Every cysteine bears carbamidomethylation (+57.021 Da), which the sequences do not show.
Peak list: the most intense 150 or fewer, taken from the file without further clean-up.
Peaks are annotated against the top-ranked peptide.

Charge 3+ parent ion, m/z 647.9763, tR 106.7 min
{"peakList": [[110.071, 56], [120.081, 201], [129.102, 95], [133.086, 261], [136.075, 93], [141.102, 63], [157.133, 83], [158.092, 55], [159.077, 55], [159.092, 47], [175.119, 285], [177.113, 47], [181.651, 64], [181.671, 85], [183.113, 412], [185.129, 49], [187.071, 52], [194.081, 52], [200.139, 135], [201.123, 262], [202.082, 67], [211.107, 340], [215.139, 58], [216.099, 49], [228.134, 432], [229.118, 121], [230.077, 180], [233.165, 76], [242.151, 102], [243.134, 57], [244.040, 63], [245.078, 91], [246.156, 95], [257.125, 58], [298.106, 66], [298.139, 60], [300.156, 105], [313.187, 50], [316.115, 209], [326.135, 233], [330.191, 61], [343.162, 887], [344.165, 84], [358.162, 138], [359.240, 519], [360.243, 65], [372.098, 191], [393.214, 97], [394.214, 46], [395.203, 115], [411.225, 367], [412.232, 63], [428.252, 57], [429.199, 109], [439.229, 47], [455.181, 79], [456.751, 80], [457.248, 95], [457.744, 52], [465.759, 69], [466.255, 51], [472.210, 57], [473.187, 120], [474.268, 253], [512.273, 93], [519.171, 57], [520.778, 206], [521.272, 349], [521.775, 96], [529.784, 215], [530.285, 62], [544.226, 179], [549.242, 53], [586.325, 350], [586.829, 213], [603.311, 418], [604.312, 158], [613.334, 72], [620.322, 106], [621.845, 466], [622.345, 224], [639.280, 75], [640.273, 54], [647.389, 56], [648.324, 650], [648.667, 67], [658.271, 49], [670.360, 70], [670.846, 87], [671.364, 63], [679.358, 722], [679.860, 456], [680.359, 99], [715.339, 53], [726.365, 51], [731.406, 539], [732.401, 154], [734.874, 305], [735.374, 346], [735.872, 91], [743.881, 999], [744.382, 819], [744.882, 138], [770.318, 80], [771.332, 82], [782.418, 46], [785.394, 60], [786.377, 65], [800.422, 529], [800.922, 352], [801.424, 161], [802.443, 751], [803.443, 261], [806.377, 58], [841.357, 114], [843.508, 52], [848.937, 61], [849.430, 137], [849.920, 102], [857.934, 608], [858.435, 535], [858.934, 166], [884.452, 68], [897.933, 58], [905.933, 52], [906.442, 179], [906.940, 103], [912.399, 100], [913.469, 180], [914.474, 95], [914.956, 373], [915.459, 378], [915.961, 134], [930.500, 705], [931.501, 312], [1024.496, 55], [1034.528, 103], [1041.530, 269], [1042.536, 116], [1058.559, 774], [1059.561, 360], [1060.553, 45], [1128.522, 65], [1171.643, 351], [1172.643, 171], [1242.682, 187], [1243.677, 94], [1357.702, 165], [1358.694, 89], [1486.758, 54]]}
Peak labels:
  175.12 y1 +R
  395.20 y3 +GY
  639.28 y5 +ED
  770.32 y6 +M
  841.36 y7 +A
  912.40 y8 +A
  216.10 b2 +NT
  158.09 y1-17
  905.93 y17-17(2+)
  298.14 b3-17
  715.34 b7-17
  785.39 b8-18
  786.38 b8-17
  884.45 b9-18
  120.08 immonium F
  136.08 immonium Y
Potential peptides:
1. NTVQFAAAVQAAMEDGYR	0.90
Chemical formula: C83H128N24O28S | Backbone bonds with an ion: 7 of 17 | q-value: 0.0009 | Protein match: Probable multifunctional mycocerosic acid synthase membrane-associated Mas (mas, I6Y231) | Taxon: Mycobacterium tuberculosis
Probable second peptide in the scan: LNDLEDALQQAKEDLAR, 3+, precursor 648.00. Ions: b2 228.13, y2 246.16, b3 343.16, y3 359.24, y4 474.27, y5 603.31, y6 731.41, y7 802.44, y8 930.50, y9 1058.56, y10 1171.64, y11 1242.68, y13 1486.76

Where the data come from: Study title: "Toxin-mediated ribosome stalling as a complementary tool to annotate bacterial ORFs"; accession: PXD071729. Species sampled: Mycobacterium tuberculosis H37Rv. The enzyme used for digestion was trypsin. The mass spectrometer used for acquisition was Orbitrap Eclipse.